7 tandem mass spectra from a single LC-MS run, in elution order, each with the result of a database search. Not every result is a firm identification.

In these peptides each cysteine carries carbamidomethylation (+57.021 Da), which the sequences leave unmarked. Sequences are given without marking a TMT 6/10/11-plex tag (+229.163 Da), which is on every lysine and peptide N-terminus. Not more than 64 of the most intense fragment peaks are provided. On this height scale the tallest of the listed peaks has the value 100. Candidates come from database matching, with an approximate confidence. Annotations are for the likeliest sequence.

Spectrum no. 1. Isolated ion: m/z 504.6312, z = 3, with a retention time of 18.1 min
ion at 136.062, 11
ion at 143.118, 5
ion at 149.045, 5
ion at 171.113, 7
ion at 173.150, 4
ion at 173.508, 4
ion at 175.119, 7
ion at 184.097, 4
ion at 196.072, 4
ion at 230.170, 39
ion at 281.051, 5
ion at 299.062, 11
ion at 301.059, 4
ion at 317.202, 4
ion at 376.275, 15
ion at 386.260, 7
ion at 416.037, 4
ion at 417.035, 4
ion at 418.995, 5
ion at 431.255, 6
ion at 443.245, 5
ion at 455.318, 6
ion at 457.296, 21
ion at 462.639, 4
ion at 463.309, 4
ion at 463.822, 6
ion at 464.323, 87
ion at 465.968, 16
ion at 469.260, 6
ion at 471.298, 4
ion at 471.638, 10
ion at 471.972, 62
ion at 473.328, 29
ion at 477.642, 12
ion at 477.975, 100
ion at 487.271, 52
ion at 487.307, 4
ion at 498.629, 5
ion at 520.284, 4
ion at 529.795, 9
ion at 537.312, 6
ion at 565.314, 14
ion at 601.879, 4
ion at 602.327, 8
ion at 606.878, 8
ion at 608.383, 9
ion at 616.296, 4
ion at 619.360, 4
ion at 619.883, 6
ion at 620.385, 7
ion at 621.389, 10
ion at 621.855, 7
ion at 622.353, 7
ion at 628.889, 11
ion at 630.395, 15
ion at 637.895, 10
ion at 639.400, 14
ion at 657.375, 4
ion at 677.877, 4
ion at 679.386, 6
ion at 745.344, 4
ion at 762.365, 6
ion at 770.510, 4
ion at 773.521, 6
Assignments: y1 +K 376.275 | y2 +P 473.328 | y4 2+ +PK 464.323 | b1 +S 317.202 | b5 2+ 520.284 | y2-H2O 455.318 | b3-H3PO4 487.271 | b5-H3PO4 2+ 471.298 | prec-H3PO4 3+ 471.972 | prec-H2O 3+ 498.629 | cleaved tag 230.170
Top candidate: STS[Phospho]PKPK
Confidence in the match: 0.75
Alternative assignments: ST[Phospho]SPKPK (0.15)
Same sequence; the site is what is uncertain.
Protein match: E3 ubiquitin-protein ligase MYCBP2 (MYCBP2, O75592) | Neutral mass: 1510.872 Da

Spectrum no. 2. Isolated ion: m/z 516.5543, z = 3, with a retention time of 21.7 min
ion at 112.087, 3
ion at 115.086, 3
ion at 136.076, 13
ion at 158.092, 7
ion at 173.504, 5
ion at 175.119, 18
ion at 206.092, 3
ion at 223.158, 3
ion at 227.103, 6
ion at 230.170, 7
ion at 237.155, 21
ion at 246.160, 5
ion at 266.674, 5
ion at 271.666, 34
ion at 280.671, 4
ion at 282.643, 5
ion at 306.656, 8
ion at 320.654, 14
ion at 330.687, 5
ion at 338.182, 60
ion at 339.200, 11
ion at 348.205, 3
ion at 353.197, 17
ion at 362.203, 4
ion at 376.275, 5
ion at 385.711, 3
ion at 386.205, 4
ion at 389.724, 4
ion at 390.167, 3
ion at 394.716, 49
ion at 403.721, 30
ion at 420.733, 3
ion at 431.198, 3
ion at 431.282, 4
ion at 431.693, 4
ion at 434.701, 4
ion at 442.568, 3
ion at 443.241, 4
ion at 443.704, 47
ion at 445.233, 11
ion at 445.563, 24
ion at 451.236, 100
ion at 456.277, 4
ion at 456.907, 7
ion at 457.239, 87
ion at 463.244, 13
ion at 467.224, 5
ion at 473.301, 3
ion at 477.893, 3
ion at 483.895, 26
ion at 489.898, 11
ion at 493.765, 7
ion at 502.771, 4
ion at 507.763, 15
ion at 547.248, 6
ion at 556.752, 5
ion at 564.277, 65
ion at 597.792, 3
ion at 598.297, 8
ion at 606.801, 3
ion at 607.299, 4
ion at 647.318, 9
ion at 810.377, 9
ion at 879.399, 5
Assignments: y1 +R 175.119 | y2 +Y 338.182 | y3 +E 467.224 | y4 +P 564.277 | y4 2+ 282.643 | b2 +SR 473.301 | b2 2+ 237.155 | b3 2+ +S[Phospho] 320.654 | y1-NH3 158.092 | y4-NH3 547.248 | y5-H3PO4 647.318 | y6-H3PO4 810.377 | b2-NH3 456.277 | b3-H3PO4 2+ 271.666 | b4-H3PO4 2+ 353.197 | b5-H3PO4 2+ 443.704 | b7-H3PO4 2+ 556.752 | prec-H3PO4 3+ 483.895 | int. PE 227.103 | int. PEY 390.167 | Imm-R-NH3 112.087 | Imm-Y 136.076 | cleaved tag 230.170
Top candidate: SRS[Phospho]YT[Phospho]PEYR
Confidence in the match: 0.99
Alternative assignments: none in contention
PTMs: phosphorylation on S3 and phosphorylation on T5 | Intensity explained: 44% | Bond coverage: 6 of 8 | Protein match: Transformer-2 protein homolog alpha (TRA2A, Q13595) | Neutral mass: 1546.641 Da | Residues whose order the peaks leave open: S1-R2, Y4-T5

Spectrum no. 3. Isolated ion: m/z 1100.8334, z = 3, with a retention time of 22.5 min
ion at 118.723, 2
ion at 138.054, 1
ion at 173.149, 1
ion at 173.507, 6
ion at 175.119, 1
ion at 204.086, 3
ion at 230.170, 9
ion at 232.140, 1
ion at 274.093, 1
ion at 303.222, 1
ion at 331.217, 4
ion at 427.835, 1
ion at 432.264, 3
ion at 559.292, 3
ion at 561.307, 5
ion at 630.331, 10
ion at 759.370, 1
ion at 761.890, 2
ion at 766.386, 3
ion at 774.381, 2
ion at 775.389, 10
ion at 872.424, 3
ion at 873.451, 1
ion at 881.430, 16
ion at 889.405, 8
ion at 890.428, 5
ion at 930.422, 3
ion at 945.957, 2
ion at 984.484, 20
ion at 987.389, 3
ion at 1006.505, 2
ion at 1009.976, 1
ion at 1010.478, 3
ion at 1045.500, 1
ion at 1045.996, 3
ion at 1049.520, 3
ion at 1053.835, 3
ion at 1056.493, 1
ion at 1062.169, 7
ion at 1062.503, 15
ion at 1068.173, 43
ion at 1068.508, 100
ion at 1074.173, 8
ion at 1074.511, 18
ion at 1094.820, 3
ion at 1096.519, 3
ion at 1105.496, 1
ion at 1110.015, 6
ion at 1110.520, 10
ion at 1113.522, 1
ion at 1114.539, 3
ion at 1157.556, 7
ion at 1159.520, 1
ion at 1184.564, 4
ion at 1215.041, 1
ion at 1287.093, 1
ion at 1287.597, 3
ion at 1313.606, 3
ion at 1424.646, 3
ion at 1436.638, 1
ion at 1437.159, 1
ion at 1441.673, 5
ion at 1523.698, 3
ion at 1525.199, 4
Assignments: y1 +R 175.119 | y2 +G 232.140 | y6 559.292 | y7 +A 630.331 | y8 +E 759.370 | y10 +PQ 984.484 | y11 +E 1113.522 | y12 +A 1184.564 | y13 +E 1313.606 | y14 +Q 1441.673 | y18 2+ 1049.520 | y20 2+ +SE 1157.556 | y23 2+ +GSD 1287.093 | b1 +T 331.217 | b2 +T 432.264 | b3 +E 561.307 | b7 987.389 | b13 2+ 930.422 | y14-NH3 1424.646 | b6-H3PO4 774.381 | b7-H3PO4 889.405 | b11-H3PO4 2+ 775.389 | b13-H3PO4 2+ 881.430 | b15-H3PO4 2+ 1009.976 | b16-H3PO4 2+ 1045.500 | b17-H3PO4 2+ 1110.015 | a1 303.222 | prec-H3PO4 3+ 1068.173 | prec-H2O 3+ 1094.820 | cleaved tag 230.170 | b16-H3PO4 2+ M+1 1045.996 | prec-H3PO4 3+ M+1 1068.508 | b17-H3PO4 2+ M+1 1110.520 | y23 2+ M+1 1287.597
Top candidate: TTES[Phospho]GSDSESKPDQEAEPQEAAGAQGR
Confidence in the match: 0.50
Alternative assignments: TTESGS[Phospho]DSESKPDQEAEPQEAAGAQGR (0.45)
Same sequence; the site is what is uncertain.
Protein match: Band 4.1-like protein 3 (EPB41L3, Q9Y2J2) | Neutral mass: 3299.478 Da

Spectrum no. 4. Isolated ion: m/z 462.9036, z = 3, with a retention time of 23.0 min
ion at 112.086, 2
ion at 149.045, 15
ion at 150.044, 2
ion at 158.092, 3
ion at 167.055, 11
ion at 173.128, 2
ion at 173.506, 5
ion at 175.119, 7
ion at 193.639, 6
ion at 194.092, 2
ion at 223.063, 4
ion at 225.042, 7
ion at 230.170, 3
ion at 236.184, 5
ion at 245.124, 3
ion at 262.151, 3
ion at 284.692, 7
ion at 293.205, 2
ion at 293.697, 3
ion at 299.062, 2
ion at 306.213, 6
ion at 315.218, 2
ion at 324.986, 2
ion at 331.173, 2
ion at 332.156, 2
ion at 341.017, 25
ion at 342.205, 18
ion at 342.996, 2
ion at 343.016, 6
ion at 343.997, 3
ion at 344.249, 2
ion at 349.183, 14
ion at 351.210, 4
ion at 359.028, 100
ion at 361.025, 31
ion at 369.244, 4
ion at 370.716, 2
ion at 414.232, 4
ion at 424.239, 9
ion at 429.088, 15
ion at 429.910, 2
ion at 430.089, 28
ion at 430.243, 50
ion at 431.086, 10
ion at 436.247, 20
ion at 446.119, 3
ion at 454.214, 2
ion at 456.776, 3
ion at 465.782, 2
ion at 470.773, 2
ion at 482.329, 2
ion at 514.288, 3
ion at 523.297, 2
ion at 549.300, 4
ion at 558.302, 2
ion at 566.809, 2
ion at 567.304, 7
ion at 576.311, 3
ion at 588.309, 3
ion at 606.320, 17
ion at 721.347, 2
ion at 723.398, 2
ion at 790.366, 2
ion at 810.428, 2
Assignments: y1 +R 175.119 | y2 +S 262.151 | y3 +S 349.183 | y5 +SL 549.300 | y6 +G 606.320 | y7 +D 721.347 | b1 2+ +R 193.639 | y1-NH3 158.092 | y2-NH3 245.124 | y3-H2O 331.173 | y3-NH3 332.156 | y6-H2O 588.309 | y8-H3PO4 790.366 | b2-NH3 482.329 | b3-H3PO4 2+ 284.692 | b4-H3PO4 2+ 342.205 | b5-H3PO4 2+ 370.716 | b6-H3PO4 2+ 414.232 | b6-H2O 2+ 454.214 | b7-H3PO4 2+ 470.773 | b8-H3PO4 2+ 514.288 | prec-H3PO4 3+ 430.243 | Imm-R-NH3 112.086 | cleaved tag 230.170
Top candidate: RLS[Phospho]DGSLSSR
Confidence in the match: 0.99
Alternative assignments: none in contention
PTMs: phosphorylation on S3 | Intensity explained: 31% | Bond coverage: 7 of 9 | Protein match: Vasopressin V1b receptor (AVPR1B, P47901) | Neutral mass: 1385.689 Da | Residues whose order the peaks leave open: L2-S3, S6-L7

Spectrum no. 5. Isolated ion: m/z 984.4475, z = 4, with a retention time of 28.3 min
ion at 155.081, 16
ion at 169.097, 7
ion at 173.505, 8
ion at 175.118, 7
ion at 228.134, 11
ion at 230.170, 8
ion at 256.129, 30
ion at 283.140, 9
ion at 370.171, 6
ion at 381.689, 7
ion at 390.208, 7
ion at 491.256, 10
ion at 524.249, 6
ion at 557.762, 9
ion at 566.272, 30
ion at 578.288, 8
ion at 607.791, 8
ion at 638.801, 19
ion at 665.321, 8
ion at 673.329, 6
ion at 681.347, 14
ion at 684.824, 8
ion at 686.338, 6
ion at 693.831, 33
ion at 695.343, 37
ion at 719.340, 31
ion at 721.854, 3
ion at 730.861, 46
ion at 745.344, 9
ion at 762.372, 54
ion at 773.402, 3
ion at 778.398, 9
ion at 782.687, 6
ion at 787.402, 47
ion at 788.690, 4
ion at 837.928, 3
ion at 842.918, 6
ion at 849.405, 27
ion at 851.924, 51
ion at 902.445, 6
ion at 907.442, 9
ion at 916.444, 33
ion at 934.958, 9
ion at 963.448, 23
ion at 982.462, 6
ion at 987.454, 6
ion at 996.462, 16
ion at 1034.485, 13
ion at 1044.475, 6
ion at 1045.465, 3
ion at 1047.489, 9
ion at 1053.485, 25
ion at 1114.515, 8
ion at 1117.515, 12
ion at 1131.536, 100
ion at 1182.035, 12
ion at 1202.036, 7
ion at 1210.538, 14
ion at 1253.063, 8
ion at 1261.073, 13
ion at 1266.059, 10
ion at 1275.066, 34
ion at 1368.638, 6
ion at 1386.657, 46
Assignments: y1 +R 175.118 | y3 +SQ 390.208 | y4 +T 491.256 | y5 +S 578.288 | y6 +S 665.321 | y7 +P 762.372 | y7 2+ 381.689 | y8 +S 849.405 | y9 +N 963.448 | y10 +A 1034.485 | y11 +P 1131.536 | y11 2+ 566.272 | y14 +PGT 1386.657 | y14 2+ 693.831 | b5 719.340 | b8 +GRD 1047.489 | b8 2+ 524.249 | b10 2+ +QT 638.801 | b11 2+ +I 695.343 | b12 2+ +A 730.861 | b13 2+ +L 787.402 | b14 2+ +E 851.924 | b15 2+ +E 916.444 | b16 2+ +C 996.462 | b17 2+ +N 1053.485 | b18 2+ +Q 1117.515 | b19 2+ +E 1182.035 | b20 2+ +G 1210.538 | b21 2+ +E 1275.066 | y7-NH3 745.344 | y11-NH3 1114.515 | y11-NH3 2+ 557.762 | y12-H2O 2+ 607.791 | y14-H2O 1368.638 | y14-H2O 2+ 684.824 | b11-H2O 2+ 686.338 | b12-H2O 2+ 721.854 | b13-H2O 2+ 778.398 | b14-H2O 2+ 842.918 | b15-H2O 2+ 907.442 | b16-H2O 2+ 987.454 | b17-H2O 2+ 1044.475 | b20-NH3 2+ 1202.036 | b21-H2O 2+ 1266.059 | int. PG 155.081 | int. PA 169.097 | int. PGT 256.129 | int. PAN 283.140 | int. PANS 370.171 | cleaved tag 230.170
Top candidate: GSETDGRDQTIALEECNQEGEPGTPANSPSSTSQR
Confidence in the match: 0.99
Alternative assignments: none in contention
PTMs: only the fixed ones | Intensity explained: 90% | Bond coverage: 24 of 34 | Protein match: Immunoglobulin superfamily member 1 (IGSF1, Q8N6C5) | Neutral mass: 3933.761 Da | Residues whose order the peaks leave open: G1-D5, G6-D8, Q9-T10, P22-T24, S33-Q34

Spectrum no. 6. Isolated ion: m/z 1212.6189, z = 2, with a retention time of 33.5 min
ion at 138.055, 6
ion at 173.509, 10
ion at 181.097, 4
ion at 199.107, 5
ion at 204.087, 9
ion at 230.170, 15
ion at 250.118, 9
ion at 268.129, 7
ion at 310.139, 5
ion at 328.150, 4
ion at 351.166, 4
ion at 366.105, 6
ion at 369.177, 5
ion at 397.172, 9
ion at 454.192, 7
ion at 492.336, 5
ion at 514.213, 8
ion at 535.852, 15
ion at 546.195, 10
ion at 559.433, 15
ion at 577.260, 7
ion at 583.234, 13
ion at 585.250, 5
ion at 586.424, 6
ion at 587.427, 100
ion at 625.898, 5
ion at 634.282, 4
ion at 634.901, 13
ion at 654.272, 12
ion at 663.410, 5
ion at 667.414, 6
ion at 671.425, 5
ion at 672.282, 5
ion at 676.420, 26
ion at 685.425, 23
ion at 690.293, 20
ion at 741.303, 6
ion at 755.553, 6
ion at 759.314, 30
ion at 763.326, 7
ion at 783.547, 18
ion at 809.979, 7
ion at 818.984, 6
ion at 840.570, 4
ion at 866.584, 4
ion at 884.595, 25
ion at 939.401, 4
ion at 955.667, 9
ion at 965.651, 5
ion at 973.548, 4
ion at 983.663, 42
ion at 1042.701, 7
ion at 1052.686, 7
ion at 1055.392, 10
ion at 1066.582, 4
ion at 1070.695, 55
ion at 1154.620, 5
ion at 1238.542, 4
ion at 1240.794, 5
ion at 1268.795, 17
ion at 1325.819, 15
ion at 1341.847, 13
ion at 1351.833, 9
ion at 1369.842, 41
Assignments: y7 690.293 | y10 +PTS[Phospho] 1055.392 | b1 +K 587.427 | b3 +PV 783.547 | b4 +T 884.595 | b5 +V 983.663 | b6 +S 1070.695 | b8 +PT 1268.795 | b9 +T 1369.842 | b9 2+ 685.425 | y7-H2O 672.282 | y8-H3PO4 759.314 | b4-H2O 866.584 | b5-H2O 965.651 | b6-H2O 1052.686 | b9-H2O 1351.833 | b9-H2O 2+ 676.420 | b12-H3PO4 2+ 818.984 | a1 559.433 | a3 755.553 | a5 955.667 | a6 1042.701 | a8 1240.794 | a9 1341.847 | int. PT-H2O 181.097 | int. PT 199.107 | int. PTE-H2O 310.139 | int. PTE 328.150 | int. PTS[Phospho] 366.105 | int. PTEGE 514.213 | int. PTEGEA 585.250 | cleaved tag 230.170
Top candidate: KPVTVSPTTPTS[Phospho]PTEGEAS
Confidence in the match: 0.95
Alternative assignments: none in contention
PTMs: phosphorylation on S12 | Intensity explained: 70% | Bond coverage: 8 of 18 | Protein match: Cytoplasmic dynein 1 light intermediate chain 1 (DYNC1LI1, Q9Y6G9) | Neutral mass: 2423.223 Da | Residues whose order the peaks leave open: P2-V3, P7-T8, P10-S12, P13-S19

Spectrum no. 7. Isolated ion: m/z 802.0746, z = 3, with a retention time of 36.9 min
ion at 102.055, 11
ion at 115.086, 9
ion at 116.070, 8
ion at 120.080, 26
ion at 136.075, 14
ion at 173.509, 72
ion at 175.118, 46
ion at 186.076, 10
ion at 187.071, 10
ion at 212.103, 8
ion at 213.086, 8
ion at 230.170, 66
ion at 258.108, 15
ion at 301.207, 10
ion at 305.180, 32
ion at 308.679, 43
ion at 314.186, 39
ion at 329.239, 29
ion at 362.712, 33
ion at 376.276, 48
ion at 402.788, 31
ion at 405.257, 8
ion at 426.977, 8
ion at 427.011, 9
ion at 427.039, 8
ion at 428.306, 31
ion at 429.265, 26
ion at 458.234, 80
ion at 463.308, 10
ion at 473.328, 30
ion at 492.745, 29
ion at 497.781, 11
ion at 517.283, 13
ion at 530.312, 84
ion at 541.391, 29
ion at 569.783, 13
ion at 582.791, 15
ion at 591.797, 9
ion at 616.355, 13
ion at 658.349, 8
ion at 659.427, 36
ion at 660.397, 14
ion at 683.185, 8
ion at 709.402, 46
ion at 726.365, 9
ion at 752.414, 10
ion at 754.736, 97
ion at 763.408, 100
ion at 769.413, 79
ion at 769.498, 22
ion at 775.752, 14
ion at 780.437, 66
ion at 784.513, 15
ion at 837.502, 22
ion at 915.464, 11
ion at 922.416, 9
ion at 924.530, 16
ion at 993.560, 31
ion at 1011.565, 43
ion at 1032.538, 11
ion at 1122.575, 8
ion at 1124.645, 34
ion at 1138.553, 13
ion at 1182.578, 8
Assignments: y1 +R 175.118 | y5 616.355 | y5 2+ 308.679 | y8 +PSD 915.464 | y8 2+ 458.234 | b1 +A 301.207 | b2 +Q 429.265 | b3 +T 530.312 | b6 +PPI 837.502 | b7 +S 924.530 | b8 +S 1011.565 | b9 +L 1124.645 | y9-H3PO4 2+ 492.745 | y11-H3PO4 1182.578 | y11-H3PO4 2+ 591.797 | b8-H2O 993.560 | prec-H3PO4 3+ 769.413 | Imm-E 102.055 | cleaved tag 230.170
Top candidate: AQTPPISSLPTS[Phospho]PSDEVGRR
Confidence in the match: 0.98
Alternative assignments: none in contention
PTMs: phosphorylation on S12 | Intensity explained: 38% | Bond coverage: 10 of 19 | Protein match: Probable E3 ubiquitin-protein ligase HERC1 (HERC1, Q15751) | Neutral mass: 2403.202 Da | Residues whose order the peaks leave open: P4-I6, P10-S12, P13-D15, E16-R19

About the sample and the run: The sample was taken from Homo sapiens. The protease here was trypsin. Peptides were fragmented with HCD and the spectra were recorded on LTQ Orbitrap.